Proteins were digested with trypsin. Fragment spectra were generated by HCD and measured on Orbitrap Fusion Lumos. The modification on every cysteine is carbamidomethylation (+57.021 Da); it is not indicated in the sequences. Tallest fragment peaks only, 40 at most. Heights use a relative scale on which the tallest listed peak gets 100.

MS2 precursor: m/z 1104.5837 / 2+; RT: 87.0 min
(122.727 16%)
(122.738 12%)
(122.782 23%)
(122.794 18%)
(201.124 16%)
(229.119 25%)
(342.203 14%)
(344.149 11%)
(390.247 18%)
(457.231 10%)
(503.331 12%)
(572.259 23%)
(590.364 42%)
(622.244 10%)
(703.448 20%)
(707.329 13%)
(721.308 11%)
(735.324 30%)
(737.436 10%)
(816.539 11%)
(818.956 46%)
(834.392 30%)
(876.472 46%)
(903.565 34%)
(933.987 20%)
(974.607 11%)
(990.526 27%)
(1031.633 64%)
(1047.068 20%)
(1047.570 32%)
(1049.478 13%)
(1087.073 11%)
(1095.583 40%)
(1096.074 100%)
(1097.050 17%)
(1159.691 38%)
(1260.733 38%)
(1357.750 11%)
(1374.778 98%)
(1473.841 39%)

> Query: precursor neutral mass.
(m/z − 1.00728) × 2 = 2207.153 Da.

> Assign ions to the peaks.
[(201.124, "a2"), (229.119, "b2"), (342.203, "b3"), (344.149, "internal-LDD"), (390.247, "y3"), (457.231, "b4"), (503.331, "y4"), (572.259, "b5"), (590.364, "y5"), (703.448, "y6"), (707.329, "a6"), (735.324, "b6"), (816.539, "y7"), (818.956, "y15^2"), (834.392, "b7"), (876.472, "y16^2"), (903.565, "y8"), (933.987, "y17^2"), (974.607, "y9"), (990.526, "y18^2"), (1031.633, "y10"), (1047.068, "y19^2"), (1047.570, "y19^2 13C"), (1049.478, "b9"), (1095.583, "parent-H2O^2"), (1096.074, "parent-NH3^2"), (1159.691, "y11"), (1260.733, "y12"), (1357.750, "y13-NH3"), (1374.778, "y13"), (1473.841, "y14")]

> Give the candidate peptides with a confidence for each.
DLLDDYVNTQGASLLSLSRK
How sure: secure, 99%

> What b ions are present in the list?
b2, b3, b4, b5, b6, b7 and b9.

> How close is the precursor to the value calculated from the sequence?
By calculation the m/z is 1104.5790, which means an error of +4.3 ppm.